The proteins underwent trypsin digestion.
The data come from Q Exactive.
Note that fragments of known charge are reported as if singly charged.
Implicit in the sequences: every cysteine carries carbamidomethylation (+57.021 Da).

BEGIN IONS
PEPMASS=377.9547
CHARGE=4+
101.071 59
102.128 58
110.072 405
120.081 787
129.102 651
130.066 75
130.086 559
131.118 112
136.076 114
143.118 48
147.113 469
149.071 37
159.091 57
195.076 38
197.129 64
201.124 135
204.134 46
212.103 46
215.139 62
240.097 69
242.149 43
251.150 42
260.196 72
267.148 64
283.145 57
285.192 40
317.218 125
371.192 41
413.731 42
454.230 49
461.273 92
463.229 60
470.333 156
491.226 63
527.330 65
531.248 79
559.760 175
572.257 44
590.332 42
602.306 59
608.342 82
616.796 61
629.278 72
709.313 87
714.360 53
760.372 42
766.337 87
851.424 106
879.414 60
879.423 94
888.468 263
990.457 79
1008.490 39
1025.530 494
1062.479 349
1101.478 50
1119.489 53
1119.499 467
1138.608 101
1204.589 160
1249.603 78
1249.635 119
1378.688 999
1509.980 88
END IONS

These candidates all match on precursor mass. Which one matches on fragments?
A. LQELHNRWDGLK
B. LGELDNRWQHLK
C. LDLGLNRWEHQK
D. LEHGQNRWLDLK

Answer: A
Count the b and y ions that match: 9 for A, 3 for B, 1 for C and 4 for D.

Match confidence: 0.99
Matched peaks: 101.071: Imm-Q; 110.072: Imm-H; 129.102: y1-H2O; 130.086: y1-NH3; 147.113: y1; 159.091: Imm-W; 242.149: b2; 251.150: int(LH); 260.196: y2; 317.218: y3; 371.192: b3; 572.257: int(NRWD); 616.796: b10-NH3^2; 888.468: y7; 1008.490: y8-NH3; 1025.530: y8; 1138.608: y9; 1249.603: b10; 1249.635: y10-H2O; 1378.688: y11-NH3